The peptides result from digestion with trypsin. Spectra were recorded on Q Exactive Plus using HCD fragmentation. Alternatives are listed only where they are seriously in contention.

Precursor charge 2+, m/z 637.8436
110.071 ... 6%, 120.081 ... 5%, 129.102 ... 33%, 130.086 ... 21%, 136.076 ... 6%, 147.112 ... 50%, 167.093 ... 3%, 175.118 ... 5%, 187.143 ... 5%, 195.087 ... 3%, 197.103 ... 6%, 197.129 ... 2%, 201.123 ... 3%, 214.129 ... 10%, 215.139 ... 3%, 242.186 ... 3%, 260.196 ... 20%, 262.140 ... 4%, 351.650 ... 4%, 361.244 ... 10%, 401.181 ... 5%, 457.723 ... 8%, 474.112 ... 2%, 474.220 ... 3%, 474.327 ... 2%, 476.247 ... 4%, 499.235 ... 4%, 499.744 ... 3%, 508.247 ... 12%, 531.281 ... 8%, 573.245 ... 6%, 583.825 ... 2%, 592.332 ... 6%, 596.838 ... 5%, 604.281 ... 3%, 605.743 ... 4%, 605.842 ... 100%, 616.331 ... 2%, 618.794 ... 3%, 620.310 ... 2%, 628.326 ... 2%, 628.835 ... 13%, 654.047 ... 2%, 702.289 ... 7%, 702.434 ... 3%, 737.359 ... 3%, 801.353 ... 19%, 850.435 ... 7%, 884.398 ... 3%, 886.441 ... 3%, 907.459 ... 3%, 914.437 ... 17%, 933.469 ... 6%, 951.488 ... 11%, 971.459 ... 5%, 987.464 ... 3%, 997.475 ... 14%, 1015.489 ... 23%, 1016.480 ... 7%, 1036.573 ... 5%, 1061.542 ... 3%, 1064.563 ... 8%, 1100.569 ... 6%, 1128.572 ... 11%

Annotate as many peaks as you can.
147.11 -> y_1 +K | 260.20 -> y_2 +I | 361.24 -> y_3 +T | 474.33 -> y_4 +L | 702.43 -> y_6 +EV | 1061.54 -> y_9 +PM(+15.99)D | 531.28 -> y_9++ | 214.13 -> b_2 +GR | 573.25 -> b_5 +PM(+15.99)D | 702.29 -> b_6 +E | 351.65 -> b_6++ | 801.35 -> b_7 +V | 401.18 -> b_7++ | 914.44 -> b_8 +L | 457.72 -> b_8++ | 1015.49 -> b_9 +T | 508.25 -> b_9++ | 1128.57 -> b_10 +I | 129.10 -> y_1-H2O | 130.09 -> y_1-NH3 | 242.19 -> y_2-H2O | 197.10 -> b_2-NH3 | 737.36 -> b_7-CH4SO | 850.44 -> b_8-CH4SO | 951.49 -> b_9-CH4SO | 997.48 -> b_9-H2O | 499.24 -> b_9-H2O++ | 886.44 -> a_8 | 1100.57 -> a_10 | 605.84 -> precursor-CH4SO++ | 628.84 -> precursor-H2O++ | 187.14 -> int LT-CO | 197.13 -> int LT-H2O | 215.14 -> int LT

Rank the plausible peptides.
GRPM(+15.99)DEVLTIK
Reliability: 0.99

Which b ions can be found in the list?
b2, b5, b6, b7, b8, b9 and b10.